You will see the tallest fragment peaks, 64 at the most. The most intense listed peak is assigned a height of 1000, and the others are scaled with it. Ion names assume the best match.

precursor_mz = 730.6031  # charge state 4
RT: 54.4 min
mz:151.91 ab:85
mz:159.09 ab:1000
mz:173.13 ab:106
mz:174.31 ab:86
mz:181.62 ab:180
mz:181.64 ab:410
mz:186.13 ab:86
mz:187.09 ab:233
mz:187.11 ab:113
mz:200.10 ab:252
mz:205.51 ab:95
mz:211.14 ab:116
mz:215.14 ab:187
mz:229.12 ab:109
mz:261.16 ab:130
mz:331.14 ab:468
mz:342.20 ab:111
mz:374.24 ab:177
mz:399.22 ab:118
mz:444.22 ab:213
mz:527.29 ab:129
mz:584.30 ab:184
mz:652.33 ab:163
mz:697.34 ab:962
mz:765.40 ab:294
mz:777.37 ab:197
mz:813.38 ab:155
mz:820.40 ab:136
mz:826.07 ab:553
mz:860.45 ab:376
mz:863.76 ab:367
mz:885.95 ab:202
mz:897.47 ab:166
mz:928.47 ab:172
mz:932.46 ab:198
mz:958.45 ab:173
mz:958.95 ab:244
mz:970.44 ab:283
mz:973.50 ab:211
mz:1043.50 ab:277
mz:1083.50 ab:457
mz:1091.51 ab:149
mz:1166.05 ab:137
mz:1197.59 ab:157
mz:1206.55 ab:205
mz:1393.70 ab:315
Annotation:
261.16 y2 +NK
374.24 y3 +L
652.33 y5 +YD
973.50 y8 +IAH
584.30 y10(2+) +GH
1393.70 y12 +PE
697.34 y12(2+)
932.46 y16(2+)
826.07 y21(3+)
863.76 y22(3+) +L
331.14 b3 +SGW
444.22 b4 +L
211.14 IP internal
229.12 VE internal
342.20 DII internal
159.09 immonium W
Peptide matches:
- SGWLFNDHVEDIIPEGHIAHYDLNK - highly likely
Modified residues: none
Molecular formula: C133H191N35O40
Calculated monoisotopic mass: 2918.3988 Da
Bond coverage: 9 of 24
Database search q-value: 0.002
Protein: Mannan polymerase complexes subunit MNN9 (MNN9, P39107)
Species: Saccharomyces cerevisiae
Measured neutral mass: 2918.383 Da
Residues the ladder does not order: S1-W3, F5-V9, E10-I13, P14-E15, G16-H17, I18-H20, Y21-D22, N24-K25

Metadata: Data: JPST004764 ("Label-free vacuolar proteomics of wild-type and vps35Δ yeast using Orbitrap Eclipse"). Taxon: Saccharomyces cerevisiae. Recorded for this sample: strain: BY4741; material: isolated vacuoles; genotype: vps35 deletion; time: stationary phase. Digestion was done with trypsin. Acquisition details: instrument Orbitrap Eclipse, fragmentation HCD.